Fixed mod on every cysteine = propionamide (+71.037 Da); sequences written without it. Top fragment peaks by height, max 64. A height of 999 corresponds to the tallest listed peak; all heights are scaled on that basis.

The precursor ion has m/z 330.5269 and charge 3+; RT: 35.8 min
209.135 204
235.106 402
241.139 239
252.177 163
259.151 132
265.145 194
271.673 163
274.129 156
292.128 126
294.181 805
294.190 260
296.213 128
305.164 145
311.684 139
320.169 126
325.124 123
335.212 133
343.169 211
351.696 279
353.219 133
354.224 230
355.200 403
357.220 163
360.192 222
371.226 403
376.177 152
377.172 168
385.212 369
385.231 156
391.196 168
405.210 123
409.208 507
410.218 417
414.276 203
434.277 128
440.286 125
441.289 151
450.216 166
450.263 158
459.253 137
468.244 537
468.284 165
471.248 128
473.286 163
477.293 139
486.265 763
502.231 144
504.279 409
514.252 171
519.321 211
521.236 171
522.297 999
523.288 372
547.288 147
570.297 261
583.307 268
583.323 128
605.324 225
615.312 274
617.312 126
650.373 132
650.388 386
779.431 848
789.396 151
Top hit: LPEKLDFK
Probability: 95%
Modified residues: none
Calculated mass: 988.5593 Da
Precursor error: -0.5 ppm
Backbone bonds with an ion: 5 of 7
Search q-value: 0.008
Protein's organism: Homo sapiens
Residues the ladder does not order: L1-P2, F7-K8
Peaks accounted for: 294.181: y2, 409.208: y3, 522.297: y4, 650.388: y5, 779.431: y6, 468.284: b4, 391.196: y3-H2O, 504.279: y4-H2O, 440.286: a4, 355.200: internal PEK, 583.307: internal PEKLD

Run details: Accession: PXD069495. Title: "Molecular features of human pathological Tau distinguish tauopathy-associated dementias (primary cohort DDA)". Taxonomy: Homo sapiens. Sample details: material: cerebral cortex; clinical group: Alzheimer disease; extract: sarkosyl-insoluble fraction. Cleavage enzyme: trypsin. Spectrometer: timsTOF Pro.